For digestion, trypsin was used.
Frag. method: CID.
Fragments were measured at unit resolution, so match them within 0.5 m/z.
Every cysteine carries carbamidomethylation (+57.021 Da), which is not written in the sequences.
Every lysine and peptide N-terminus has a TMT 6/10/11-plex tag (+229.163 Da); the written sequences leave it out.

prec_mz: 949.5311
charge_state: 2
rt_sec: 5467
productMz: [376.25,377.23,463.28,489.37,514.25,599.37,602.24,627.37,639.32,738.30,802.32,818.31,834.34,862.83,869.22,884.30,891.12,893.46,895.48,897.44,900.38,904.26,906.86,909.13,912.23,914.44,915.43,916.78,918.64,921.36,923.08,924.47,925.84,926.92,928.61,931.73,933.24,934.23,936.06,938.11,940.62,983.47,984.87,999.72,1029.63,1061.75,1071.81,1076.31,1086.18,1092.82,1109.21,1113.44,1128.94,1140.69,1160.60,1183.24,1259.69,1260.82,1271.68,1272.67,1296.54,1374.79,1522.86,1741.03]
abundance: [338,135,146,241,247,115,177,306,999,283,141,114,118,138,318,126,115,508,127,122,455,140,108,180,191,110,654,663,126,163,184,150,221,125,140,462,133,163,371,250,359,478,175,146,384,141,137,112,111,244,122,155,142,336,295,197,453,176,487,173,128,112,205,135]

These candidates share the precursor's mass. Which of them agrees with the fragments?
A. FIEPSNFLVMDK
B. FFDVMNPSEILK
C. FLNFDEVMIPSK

B, sequence FFDVMNPSEILK. Matching the b and y ions to the spectrum gives 4 for A, 16 for B and 4 for C.

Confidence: near certain
Fragment matches:
- y1+, 376.25
- b1+, 377.23
- y2+, 489.37
- b3+, 639.32
- b4+, 738.30
- b5+, 869.22
- y6+, 915.43
- prec-H2O++, 940.62
- b6+, 983.47
- y7+, 1029.63
- y8+, 1160.60
- y9+, 1259.69
- y9+ isotope, 1260.82
- b9+, 1296.54
- y10+, 1374.79
- b11+, 1522.86